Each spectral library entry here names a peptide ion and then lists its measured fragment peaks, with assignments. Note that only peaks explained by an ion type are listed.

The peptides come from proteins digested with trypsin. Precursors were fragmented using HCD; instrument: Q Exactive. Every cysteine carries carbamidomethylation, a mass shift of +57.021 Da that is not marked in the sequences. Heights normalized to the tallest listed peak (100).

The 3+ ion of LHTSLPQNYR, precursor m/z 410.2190
(86.097; 100) = immonium L/I
(101.071; 14) = immonium Q
(110.072; 13) = immonium H
(136.076; 10) = immonium Y
(175.119; 56) = y1
(251.150; 27) = b2
(330.658; 25) = y5-NH3++
(338.182; 10) = y2
(339.171; 32) = y5++
(421.219; 15) = b4-H2O
(439.229; 16) = b4
(452.225; 39) = y3
(503.227; 21) = PQNY internal
(534.303; 24) = b5-H2O
(552.315; 19) = b5
(563.257; 23) = y4-NH3
(580.282; 30) = y4
(677.333; 21) = y5
How sure: 0.99